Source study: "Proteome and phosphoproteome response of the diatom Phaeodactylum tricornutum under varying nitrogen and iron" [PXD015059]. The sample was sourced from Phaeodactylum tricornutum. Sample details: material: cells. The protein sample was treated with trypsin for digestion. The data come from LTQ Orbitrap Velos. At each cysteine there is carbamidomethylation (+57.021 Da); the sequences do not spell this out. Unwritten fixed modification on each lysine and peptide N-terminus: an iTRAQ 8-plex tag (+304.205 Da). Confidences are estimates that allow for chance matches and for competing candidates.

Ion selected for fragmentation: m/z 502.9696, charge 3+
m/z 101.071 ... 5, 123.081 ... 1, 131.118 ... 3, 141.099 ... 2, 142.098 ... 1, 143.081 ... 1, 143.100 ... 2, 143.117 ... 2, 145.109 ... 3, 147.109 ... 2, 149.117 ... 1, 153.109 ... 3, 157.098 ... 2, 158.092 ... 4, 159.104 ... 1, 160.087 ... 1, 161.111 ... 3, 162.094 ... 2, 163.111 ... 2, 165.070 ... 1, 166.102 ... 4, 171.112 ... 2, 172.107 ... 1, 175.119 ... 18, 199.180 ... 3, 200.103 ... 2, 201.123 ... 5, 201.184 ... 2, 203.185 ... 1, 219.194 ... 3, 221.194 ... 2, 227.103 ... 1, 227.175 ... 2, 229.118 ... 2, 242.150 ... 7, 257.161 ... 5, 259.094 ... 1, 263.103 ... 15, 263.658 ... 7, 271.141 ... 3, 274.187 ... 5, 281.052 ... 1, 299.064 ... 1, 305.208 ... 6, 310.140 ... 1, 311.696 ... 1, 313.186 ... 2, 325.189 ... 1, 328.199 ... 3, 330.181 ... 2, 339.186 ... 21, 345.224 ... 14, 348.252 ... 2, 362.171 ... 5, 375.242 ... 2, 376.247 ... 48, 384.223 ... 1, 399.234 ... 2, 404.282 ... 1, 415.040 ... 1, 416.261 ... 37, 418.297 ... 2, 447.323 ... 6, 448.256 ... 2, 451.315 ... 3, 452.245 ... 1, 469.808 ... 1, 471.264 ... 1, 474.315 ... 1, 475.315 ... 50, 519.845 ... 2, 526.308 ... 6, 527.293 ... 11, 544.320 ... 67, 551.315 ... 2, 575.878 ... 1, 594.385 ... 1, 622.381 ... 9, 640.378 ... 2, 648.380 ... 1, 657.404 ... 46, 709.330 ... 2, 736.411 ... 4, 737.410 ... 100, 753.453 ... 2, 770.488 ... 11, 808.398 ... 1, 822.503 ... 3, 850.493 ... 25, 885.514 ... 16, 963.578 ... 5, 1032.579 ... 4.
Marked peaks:
b_4	737.41
y_5	544.32
b_2	475.32
b_1	376.25
y_6	657.40
y_4	416.26
b_5	850.49
y_1	175.12
y_8	885.51
int(FD)	263.10
y_3	345.22
y_7	770.49
y_5-NH3	527.29
b_3	622.38
int(LQ)	242.15
a_2	447.32
int(VFD)	362.17
y_2	274.19
int(DI-CO)	201.12
imm Q	101.07
b_6	963.58
y_2-NH3	257.16
y_9	1032.58
y_1-NH3	158.09
int(QAA)	271.14
y_3-NH3	328.20
int(IL-CO)	199.18
a_5	822.50
int(QA)	200.10
int(AV-CO)	143.12
int(AV)	171.11
int(LQA)	313.19
y_6-NH3	640.38
y_4-NH3	399.23
y_7-NH3	753.45
a_1	348.25
int(IL)	227.18
int(DI)	229.12
a_3	594.39
int(QA-CO)	172.11
int(LQAA)	384.22
int(AA)	143.08
Leading candidate: AVFDILQAAVR 0.99
Precursor error: -0.2 ppm
Cleavages seen: 10 of 10
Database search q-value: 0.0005
Taxon: Phaeodactylum tricornutum
Precursor neutral mass: 1505.887 Da
Order not fixed by the main ion series: none